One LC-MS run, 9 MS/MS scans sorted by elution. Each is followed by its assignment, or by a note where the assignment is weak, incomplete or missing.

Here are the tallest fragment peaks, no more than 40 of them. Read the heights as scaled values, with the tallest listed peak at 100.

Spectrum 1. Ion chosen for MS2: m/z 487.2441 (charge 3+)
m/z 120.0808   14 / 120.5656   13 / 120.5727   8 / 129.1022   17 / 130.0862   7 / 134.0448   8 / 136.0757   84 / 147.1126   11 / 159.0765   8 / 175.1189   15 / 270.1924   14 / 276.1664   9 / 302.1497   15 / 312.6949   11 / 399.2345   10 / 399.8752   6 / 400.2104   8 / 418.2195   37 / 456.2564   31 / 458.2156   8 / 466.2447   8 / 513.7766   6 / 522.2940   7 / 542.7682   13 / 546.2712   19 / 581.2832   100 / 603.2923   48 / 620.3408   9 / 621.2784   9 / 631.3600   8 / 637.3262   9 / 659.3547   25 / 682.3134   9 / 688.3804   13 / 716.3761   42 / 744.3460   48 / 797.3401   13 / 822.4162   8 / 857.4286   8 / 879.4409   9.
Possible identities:
1. RLE[+57.0215]M[+15.9949]IYYGWR (80%)
2. [+57.0215]-RLEM[+15.9949]IYYGWR (10%)
Localization is not certain.
Organism: Caenorhabditis elegans
Fragment assignments under the best match: imm. Y 136.0757, y1 175.1189, b2 270.1924, b4++ 302.1497, y3-H2O 400.2104, y3 418.2195, b3 456.2564, y4 581.2832, b4 603.2923, a5 688.3804, b5 716.3761, y5 744.3460, y6 857.4286, b6 879.4409

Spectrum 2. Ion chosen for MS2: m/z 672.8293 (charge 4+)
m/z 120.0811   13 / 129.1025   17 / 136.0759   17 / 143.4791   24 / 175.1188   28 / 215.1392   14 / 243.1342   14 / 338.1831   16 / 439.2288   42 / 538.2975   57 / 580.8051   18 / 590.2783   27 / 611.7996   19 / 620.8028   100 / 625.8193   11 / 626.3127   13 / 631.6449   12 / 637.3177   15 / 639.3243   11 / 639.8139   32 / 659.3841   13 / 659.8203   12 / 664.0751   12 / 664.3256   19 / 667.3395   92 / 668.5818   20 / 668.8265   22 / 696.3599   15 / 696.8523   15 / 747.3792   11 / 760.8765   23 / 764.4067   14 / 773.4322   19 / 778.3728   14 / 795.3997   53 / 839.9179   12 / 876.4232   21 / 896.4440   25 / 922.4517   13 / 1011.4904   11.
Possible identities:
1. SK[+58.0055]KYELDQEVIEASNTQEVTYR (35%)
2. SKK[+58.0055]YELDQEVIEASNTQEVTYR (35%)
Localization is not certain.
Fragment assignments under the best match: imm. Y 136.0759, y1 175.1188, EL-CO internal 215.1392, EL internal 243.1342, y2 338.1831, y3 439.2288, y4 538.2975, b9++ 590.2783, b10++ 639.8139, y5 667.3395, b11++ 696.3599, b12++ 760.8765, y6-NH3 778.3728, y6 795.3997, b14++ 839.9179, y7 896.4440, b7 922.4517, b17++ 1011.4904

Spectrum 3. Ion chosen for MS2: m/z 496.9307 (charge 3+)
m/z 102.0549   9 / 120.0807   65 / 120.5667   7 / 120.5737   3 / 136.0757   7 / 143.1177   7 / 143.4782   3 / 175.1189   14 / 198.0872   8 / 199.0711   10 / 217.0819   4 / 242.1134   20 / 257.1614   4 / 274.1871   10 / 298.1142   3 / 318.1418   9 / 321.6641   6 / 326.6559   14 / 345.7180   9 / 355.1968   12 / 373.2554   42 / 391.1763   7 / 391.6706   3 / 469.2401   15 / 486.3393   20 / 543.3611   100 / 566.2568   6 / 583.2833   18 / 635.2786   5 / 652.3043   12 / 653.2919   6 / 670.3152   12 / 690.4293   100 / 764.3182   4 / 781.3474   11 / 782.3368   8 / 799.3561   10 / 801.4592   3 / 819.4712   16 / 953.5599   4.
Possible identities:
1. [+26.0157]-TNINNSEFGIVVR (90%)
Mods: an acetaldehyde adduct on the N-terminus
Cleavages seen: 11 of 12
Organism: Caenorhabditis elegans
Fragment assignments: imm. E 102.0549, imm. F 120.0807, y1 175.1189, SE-H2O internal 199.0711, SE internal 217.0819, b2 242.1134, y2-NH3 257.1614, y2 274.1871, y6++ 345.7180, b3 355.1968, y3 373.2554, b4 469.2401, y4 486.3393, y5 543.3611, b5-NH3 566.2568, b5 583.2833, b6-H2O 652.3043, b6-NH3 653.2919, b6 670.3152, y6 690.4293, b7-H2O 781.3474, b7-NH3 782.3368, b7 799.3561, y7-H2O 801.4592, y7 819.4712

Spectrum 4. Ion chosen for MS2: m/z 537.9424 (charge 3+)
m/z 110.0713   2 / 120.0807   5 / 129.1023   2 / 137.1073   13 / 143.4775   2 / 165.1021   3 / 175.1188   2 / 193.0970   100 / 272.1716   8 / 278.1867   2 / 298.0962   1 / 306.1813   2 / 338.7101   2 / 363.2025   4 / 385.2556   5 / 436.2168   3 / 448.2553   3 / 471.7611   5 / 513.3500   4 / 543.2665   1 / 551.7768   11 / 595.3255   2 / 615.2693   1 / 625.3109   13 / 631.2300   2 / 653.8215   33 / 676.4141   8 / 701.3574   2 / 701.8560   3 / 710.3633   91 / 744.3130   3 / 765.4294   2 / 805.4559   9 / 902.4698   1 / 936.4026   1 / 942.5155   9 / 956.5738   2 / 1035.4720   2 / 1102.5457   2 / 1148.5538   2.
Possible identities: no confident match

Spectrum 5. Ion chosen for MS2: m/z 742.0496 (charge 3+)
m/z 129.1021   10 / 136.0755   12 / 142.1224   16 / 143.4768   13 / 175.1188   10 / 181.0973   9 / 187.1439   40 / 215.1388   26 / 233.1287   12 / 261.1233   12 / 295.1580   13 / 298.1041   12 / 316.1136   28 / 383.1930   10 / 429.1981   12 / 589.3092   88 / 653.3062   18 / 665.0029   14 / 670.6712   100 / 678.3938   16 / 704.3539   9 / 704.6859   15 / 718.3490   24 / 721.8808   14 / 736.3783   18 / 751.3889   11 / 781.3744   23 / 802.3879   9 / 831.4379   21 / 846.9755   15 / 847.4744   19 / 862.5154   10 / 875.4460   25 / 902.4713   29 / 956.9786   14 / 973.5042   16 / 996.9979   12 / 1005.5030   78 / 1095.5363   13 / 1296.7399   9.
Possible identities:
1. ITP[+15.9949]FTFHGVISNITEM[+15.9949]KEK (30%)
Fragment assignments: y1-H2O 129.1021, a2 187.1439, b2 215.1388, y17+++ 670.6712, y18+++ 704.3539, y18+++ iso1 704.6859, precursor-NH3+++ 736.3783, y13++ 751.3889, y6 781.3744, y15++ 875.4460, y17-CH4SO++ 973.5042, y17-NH3++ 996.9979, y17++ 1005.5030, y9 1095.5363

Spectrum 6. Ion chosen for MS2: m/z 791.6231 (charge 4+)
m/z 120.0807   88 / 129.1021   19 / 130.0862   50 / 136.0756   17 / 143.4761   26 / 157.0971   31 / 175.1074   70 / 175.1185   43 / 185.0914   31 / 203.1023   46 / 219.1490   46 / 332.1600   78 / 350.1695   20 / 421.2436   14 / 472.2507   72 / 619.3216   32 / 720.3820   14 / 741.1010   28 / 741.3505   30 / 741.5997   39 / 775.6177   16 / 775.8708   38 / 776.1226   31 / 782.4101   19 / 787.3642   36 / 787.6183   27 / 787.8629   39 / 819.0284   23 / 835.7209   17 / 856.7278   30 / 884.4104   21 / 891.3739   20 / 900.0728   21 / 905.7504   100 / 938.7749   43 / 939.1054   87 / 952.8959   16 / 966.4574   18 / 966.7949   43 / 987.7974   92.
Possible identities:
1. TTFVFLDHLK[+57.0215]DTDTSGM[+15.9949]DSTMKFPAER (15%)
2. TTFVFLDH[+57.0215]LKDTDTSGMDSTM[+15.9949]KFPAER (10%)
3. TTFVFLDHLK[+57.0215]DTDTSGMDSTM[+15.9949]KFPAER (10%)
Localization is not certain.
Fragment assignments under the best match: imm. F 120.0807, a2 175.1074, y1 175.1185, b2-H2O 185.0914, b2 203.1023, b3-H2O 332.1600, b3 350.1695, y4 472.2507, y5 619.3216, y25++++ 741.1010, y25++++ iso1 741.3505, y25++++ iso2 741.5997, precursor-CH4SO++++ 775.6177, precursor-CH4SO++++ iso1 775.8708, precursor-CH4SO++++ iso2 776.1226, y21+++ 819.0284, y22+++ 856.7278, y23+++ 905.7504, y24+++ 938.7749, y24+++ iso1 939.1054, y17++ 952.8959, y25+++ 987.7974

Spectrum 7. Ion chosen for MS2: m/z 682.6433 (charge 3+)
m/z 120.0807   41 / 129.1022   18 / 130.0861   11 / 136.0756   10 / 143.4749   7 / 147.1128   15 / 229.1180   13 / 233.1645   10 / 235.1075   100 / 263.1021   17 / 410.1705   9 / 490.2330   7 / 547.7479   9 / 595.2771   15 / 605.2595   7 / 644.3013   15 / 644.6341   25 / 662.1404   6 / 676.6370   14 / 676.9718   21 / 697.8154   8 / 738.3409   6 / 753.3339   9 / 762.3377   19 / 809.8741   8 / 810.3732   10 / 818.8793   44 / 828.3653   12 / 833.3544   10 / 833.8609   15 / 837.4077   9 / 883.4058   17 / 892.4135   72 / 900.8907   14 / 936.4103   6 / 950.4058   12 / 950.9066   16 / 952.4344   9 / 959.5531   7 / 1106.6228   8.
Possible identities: no peptide assigned

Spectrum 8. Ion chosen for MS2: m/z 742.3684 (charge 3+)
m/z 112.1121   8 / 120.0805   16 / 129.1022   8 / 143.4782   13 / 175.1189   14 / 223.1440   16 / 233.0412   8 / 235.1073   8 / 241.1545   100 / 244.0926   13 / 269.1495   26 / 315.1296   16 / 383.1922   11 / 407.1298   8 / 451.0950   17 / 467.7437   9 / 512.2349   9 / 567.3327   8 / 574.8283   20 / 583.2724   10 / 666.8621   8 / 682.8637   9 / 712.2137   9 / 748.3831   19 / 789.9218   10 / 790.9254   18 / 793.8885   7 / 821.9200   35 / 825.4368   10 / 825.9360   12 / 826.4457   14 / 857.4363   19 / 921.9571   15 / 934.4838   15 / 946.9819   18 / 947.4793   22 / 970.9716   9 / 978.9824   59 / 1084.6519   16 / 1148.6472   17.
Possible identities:
1. [+26.0157]-EINEAFMTDPEKFM[+15.9949]LLVR (40%)
Fragment assignments: imm. F 120.0805, y1 175.1189, a2 241.1545, NE internal 244.0926, b2 269.1495, NEA internal 315.1296, b3 383.1922, b4 512.2349, y9++ 574.8283, b5 583.2724, y11++ 682.8637, y12++ 748.3831, y13-CH4SO++ 789.9218, y13++ 821.9200, y14-CH4SO++ 825.4368, y14-CH4SO++ iso1 825.9360, y14++ 857.4363, y15++ 921.9571, y16-CH4SO++ 946.9819, y16-CH4SO++ iso1 947.4793, y16++ 978.9824, y9-CH4SO 1084.6519, y9 1148.6472

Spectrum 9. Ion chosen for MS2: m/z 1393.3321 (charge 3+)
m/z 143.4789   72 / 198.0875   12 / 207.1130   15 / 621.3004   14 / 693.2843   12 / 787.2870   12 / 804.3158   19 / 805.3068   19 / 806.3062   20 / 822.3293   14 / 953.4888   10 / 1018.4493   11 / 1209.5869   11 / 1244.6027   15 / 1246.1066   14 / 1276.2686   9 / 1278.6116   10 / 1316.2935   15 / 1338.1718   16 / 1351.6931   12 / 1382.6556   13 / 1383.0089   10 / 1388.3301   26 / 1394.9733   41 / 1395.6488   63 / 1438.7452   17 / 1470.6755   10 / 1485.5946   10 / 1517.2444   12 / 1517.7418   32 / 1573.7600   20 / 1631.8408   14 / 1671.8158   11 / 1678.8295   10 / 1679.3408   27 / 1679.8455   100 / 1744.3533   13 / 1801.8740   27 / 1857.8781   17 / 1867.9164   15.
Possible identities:
1. SFNTQDEPVQC[+57.0215]SLIAALTDIQIEHGDQ[+0.9840]VDALFSWNSK (15%)
2. SFNTQDEPVQC[+57.0215]SLIAALTDIQ[+0.9840]IEHGDQVDALFSWNSK (10%)
3. SFNTQDEPVQC[+57.0215]SLIAALTDIQIEHGDQVDALFSWNSK picked at isotope +1 (5%)
Fragment assignments under the best match: a2 207.1130, y5 621.3004, b6 693.2843, b7-H2O 804.3158, b7-NH3 805.3068, b7-NH3 iso1 806.3062, b7 822.3293, b9 1018.4493, y22++ 1244.6027, y11-NH3 1278.6116, y30++ 1678.8295, y30++ iso1 1679.3408, y30++ iso2 1679.8455, b17-NH3 1857.8781

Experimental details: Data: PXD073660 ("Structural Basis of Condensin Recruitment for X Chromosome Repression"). The biological material was derived from Caenorhabditis elegans. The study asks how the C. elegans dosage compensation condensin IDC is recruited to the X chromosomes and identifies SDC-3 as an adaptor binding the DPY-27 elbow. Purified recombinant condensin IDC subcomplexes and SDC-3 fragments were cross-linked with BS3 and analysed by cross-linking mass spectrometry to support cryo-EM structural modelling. Sample conditions: treatment: BS3 cross-linking; dose: 0.5 mM BS3; extract: in-gel trypsin digest of cross-linked bands. Proteins were proteolysed with trypsin. Mass spectrometer: Orbitrap Ascend.